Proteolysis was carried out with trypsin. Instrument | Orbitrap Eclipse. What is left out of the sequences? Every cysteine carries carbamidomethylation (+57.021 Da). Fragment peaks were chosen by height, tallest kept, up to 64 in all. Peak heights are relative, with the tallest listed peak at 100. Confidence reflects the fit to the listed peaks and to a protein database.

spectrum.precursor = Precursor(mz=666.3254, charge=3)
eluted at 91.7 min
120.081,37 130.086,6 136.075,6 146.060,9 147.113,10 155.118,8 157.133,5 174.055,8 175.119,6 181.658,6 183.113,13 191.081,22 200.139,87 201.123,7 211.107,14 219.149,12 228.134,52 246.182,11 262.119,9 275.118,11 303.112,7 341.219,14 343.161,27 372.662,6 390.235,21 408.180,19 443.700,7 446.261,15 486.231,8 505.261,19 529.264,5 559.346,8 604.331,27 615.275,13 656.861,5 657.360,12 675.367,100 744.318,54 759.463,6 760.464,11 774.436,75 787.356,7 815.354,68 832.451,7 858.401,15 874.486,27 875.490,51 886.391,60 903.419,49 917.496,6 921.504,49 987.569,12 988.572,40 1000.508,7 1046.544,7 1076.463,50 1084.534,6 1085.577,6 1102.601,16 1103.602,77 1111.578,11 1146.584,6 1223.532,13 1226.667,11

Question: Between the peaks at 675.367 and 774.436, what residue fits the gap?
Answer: The separation is 99.069, consistent with valine (V) at residue mass 99.068.

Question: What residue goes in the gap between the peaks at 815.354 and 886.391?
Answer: The two peaks differ by 71.037; this matches alanine (A), residue mass 71.037.

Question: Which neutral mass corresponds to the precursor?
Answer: Applying (m/z − 1.00728) × 3 yields 1995.954 Da.

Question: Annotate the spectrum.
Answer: 120.081 b2-NH3^2, 130.086 y1-NH3, 147.113 y1, 246.182 y2, 262.119 internal AW[+3.9949], 372.662 b6^2, 390.235 y4, 408.180 b7^2, 443.700 b8^2, 486.231 b4, 505.261 y5, 604.331 y6, 615.275 b5, 657.360 y7-H2O, 675.367 y7, 744.318 b6, 774.436 y8, 787.356 a7, 815.354 b7, 858.401 a8, 886.391 b8, 921.504 y9, 1076.463 b9, 1111.578 y10, 1223.532 b10

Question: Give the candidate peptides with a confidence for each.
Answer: RVDDEEAAW[+3.9949]FVAVDSGVK
Match probability: 90%
Other contenders: none found

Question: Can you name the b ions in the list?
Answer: b4, b5, b6, b7, b8, b9 and b10.